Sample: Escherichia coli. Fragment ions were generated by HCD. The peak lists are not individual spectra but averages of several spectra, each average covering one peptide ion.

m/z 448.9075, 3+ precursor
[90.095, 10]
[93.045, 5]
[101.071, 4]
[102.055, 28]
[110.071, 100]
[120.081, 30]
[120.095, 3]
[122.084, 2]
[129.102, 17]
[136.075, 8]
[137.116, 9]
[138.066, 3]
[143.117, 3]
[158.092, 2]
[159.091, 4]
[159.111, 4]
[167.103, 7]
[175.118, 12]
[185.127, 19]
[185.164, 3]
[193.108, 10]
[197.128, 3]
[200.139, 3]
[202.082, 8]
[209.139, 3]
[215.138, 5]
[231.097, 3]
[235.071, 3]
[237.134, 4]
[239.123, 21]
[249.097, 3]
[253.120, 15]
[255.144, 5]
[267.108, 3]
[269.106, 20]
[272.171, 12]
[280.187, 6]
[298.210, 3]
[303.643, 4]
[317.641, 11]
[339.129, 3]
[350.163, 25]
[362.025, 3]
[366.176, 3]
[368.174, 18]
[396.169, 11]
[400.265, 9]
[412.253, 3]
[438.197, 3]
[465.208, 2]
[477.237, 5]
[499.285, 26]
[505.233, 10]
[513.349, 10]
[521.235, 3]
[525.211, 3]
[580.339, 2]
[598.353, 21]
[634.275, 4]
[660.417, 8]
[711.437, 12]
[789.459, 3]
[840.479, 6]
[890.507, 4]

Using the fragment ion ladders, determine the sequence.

The precursor is at m/z 448.9075, its charge is 3+, and its neutral mass is 1343.701 Da.

y ladder (C-terminus first), start = water + proton (19.018):
y1 185.127: +166.109 = R(+10.01)
y2 298.210: +113.083 = L/I
y3 412.253: +114.043 = N
y4 499.285: +87.032 = S
y5 598.353: +99.068 = V
y6 711.437: +113.084 = L/I
y7 840.479: +129.042 = E
The last y ion falls 504.23 short of MH+, which corresponds to an unresolved gap

b series | from N-terminus | start H+ (1.007):
b2 269.106: +268.099 = possibly H + M (order not shown)
b3 368.174: +99.068 = V
b4 505.233: +137.059 = H
b5 634.275: +129.042 = E

Sequence with mass gaps: [268.099]VHELVSNLR(+10). I and L are not distinguished.

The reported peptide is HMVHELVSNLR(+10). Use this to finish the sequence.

268.099: HM, 268.099 by calculation
Its calculated mass is 1343.701 Da, and the precursor gives 1343.701.

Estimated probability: 99%
Identified fragments: 102.055 = imm(E), 110.071 = imm(H), 185.127 = y1+, 202.082 = SN internal, 209.139 = VH-CO internal, 237.134 = VH internal, 249.097 = HE-H2O internal, 253.120 = b4++, 267.108 = HE internal, 269.106 = b2+, 298.210 = y2+, 317.641 = b5++, 350.163 = b3-H2O+, 366.176 = VHE internal, 368.174 = b3+, 412.253 = y3+, 477.237 = a4+, 499.285 = y4+, 505.233 = b4+, 580.339 = y5-H2O+, 598.353 = y5+, 634.275 = b5+, 711.437 = y6+, 840.479 = y7+